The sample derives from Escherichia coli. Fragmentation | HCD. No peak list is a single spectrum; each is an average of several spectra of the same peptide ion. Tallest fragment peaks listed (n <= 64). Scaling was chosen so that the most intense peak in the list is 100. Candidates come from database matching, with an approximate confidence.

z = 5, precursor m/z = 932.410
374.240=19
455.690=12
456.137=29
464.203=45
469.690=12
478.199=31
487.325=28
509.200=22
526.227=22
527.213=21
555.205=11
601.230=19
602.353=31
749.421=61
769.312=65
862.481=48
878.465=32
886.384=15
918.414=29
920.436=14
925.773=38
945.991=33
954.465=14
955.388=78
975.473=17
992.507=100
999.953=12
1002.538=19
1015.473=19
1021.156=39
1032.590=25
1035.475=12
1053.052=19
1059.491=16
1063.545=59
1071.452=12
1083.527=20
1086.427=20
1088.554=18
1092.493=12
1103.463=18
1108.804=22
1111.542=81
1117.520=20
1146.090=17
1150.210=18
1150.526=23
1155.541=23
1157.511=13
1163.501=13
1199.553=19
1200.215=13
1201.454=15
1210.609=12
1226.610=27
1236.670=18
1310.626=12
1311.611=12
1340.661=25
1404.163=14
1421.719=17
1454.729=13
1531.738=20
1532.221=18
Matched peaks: 374.240 y3+, 487.325 y4+, 602.353 y5+, 749.421 y6+, 878.465 y7+, 992.507 y8+, 1063.545 y9+, 1226.610 y10+, 1340.661 y11+, 1310.626 y22++, 1021.156 y26+++, 975.473 y8-NH3+, 526.227 b6-CH4SO+, 478.199 internal YANE
Putative peptide: GGNM[Oxidation]VDRDWM[Oxidation]DSSNPGTWTDESRHPDTQLNYANEFDLNIK
Estimated probability: 90%
Runners-up: none
Elemental formula: C196H289N57O72S2